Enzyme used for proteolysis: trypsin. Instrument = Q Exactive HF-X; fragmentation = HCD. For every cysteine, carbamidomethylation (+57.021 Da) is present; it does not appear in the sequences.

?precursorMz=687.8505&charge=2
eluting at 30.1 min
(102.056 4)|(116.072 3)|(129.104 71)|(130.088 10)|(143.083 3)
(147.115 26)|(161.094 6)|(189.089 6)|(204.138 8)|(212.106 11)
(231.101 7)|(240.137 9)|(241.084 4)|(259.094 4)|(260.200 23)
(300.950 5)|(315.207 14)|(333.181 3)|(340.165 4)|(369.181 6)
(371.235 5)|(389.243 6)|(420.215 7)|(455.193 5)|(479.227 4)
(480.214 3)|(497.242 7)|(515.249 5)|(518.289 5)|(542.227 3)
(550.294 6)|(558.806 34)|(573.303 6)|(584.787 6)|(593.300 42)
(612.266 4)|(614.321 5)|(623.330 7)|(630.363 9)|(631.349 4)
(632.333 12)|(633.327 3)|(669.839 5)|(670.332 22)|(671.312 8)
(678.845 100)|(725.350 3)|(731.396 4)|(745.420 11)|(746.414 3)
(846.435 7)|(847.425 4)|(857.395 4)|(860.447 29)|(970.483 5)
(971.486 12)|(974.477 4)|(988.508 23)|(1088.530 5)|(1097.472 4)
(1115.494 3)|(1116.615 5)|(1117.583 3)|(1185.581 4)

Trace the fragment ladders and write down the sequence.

Precursor neutral mass is 1373.686 Da (m/z 687.8505, charge state 2+).

y-ion ladder, read starting at the C-terminus, from H2O plus a proton (19.018):
y1 147.115: +128.097 = K
y2 260.200: +113.085 = L/I
y3 389.243: +129.043 = E
y4 518.289: +129.046 = E
y5 632.333: +114.044 = N
y6 745.420: +113.087 = L/I
y7 860.447: +115.027 = D
y8 988.508: +128.061 = Q
y9 1116.615: +128.107 = K
Between the last y ion and the whole peptide (MH+): 258.08 = perhaps E + E

From a start of one proton (1.007), the b ions read from the N-terminal end:
b2 259.094: +258.087 = perhaps E + E
b4 515.249: +256.155 = a mass that would fit K + Q
b ion 1115.494: +600.245 = an unassigned stretch
Spacing between the final b ion and MH+ minus water: 241.19 = a mass that would fit K + L/I

So far the sequence reads [258.087 Da]KQDLNEELK, with masses in place of the unread parts. Mass does not tell L from I, so L stands for either.

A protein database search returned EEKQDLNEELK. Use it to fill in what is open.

The gap of 258.087 is EE, calculated 258.085.
Its calculated mass is 1373.667 Da, and the precursor gives 1373.686.

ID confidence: near certain
Peak labels:
mz,ion
147.12,y(1)
260.20,y(2)
389.24,y(3)
518.29,y(4)
632.33,y(5)
745.42,y(6)
860.45,y(7)
988.51,y(8)
1116.62,y(9)
558.81,y(9) 2+
623.33,y(10) 2+
259.09,b(2)
515.25,b(4)
1115.49,b(9)
129.10,y(1)-H2O
130.09,y(1)-NH3
371.24,y(3)-H2O
614.32,y(5)-H2O
971.49,y(8)-NH3
550.29,y(9)-NH3 2+
241.08,b(2)-H2O
369.18,b(3)-H2O
497.24,b(4)-H2O
612.27,b(5)-H2O
725.35,b(6)-H2O
102.06,a(1)
231.10,a(2)
678.85,precursor-H2O 2+